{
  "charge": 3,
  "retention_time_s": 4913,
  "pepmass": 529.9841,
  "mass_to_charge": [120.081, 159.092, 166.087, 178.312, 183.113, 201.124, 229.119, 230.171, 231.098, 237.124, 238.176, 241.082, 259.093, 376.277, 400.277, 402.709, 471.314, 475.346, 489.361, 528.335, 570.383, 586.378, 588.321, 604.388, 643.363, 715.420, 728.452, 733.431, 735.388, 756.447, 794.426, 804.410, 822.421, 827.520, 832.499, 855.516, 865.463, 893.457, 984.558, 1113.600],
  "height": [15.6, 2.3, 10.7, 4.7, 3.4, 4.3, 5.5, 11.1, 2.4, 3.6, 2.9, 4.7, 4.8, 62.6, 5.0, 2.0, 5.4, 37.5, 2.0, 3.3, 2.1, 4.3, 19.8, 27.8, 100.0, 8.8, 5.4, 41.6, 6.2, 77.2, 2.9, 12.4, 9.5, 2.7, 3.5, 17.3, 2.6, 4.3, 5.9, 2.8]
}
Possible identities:
#1 [TMT6plex]-GIAGDLVEEVK[TMT6plex] (99%)
Mods: a TMT 6/10/11-plex tag on the N-terminus and a TMT 6/10/11-plex tag on K11; Share of listed intensity explained: 81%; Bonds covered: 9 of 10; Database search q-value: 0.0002; Residues the ladder does not order: G1-I2
Peak identities: DL-28 internal at 201.124 | DL internal at 229.119 | whole tag at 230.171 | EE-28 internal at 231.098 | y2(2+) at 238.176 | EE-18 internal at 241.082 | EE internal at 259.093 | y1 at 376.277 | b2 at 400.277 | b3 at 471.314 | y2 at 475.346 | b4 at 528.335 | y3-18 at 586.378 | y3 at 604.388 | b5 at 643.363 | y4-18 at 715.420 | a6 at 728.452 | y4 at 733.431 | b6 at 756.447 | a7 at 827.520 | y5 at 832.499 | b7 at 855.516 | b8 at 984.558 | b9 at 1113.600

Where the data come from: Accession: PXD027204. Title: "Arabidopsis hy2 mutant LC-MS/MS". The sample derives from Arabidopsis thaliana. Sample conditions: strain: Col-4; material: seedlings; genotype: wild type; medium: half-strength Murashige and Skoog, 1% sucrose, agar; fraction: 5. Protein cleavage by trypsin. Peptides were fragmented with HCD and the spectra were recorded on Orbitrap Fusion Lumos.